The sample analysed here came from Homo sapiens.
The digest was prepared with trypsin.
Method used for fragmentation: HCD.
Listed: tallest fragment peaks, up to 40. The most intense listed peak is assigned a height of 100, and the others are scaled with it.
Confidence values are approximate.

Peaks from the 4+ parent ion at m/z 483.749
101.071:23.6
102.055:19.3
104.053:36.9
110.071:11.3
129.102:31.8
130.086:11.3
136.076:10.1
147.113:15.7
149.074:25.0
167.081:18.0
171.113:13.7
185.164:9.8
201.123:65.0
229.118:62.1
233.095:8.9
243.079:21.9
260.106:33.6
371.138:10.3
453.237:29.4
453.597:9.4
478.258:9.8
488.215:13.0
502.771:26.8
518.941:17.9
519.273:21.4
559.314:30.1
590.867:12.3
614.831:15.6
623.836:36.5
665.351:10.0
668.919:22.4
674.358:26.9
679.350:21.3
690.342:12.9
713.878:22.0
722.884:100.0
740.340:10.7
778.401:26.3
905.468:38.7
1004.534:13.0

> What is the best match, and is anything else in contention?
1) VEMQPTELVSKEREEK | firm

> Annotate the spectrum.
- 722.884: y12++
- 201.123: a2
- 229.118: b2
- 905.468: y7
- 104.053: immonium M
- 623.836: y10++
- 260.106: int MQ
- 129.102: y1-H2O
- 559.314: y9++
- 453.237: y7++
- 674.358: y11++
- 502.771: y8++
- 778.401: y13-NH3++
- 101.071: immonium Q
- 713.878: y12-H2O++
- 102.055: immonium E
- 147.113: y1
- 614.831: y10-H2O++
- 1004.534: y8
- 488.215: b4
- 690.342: y5
- 130.086: y1-NH3
- 665.351: y11-H2O++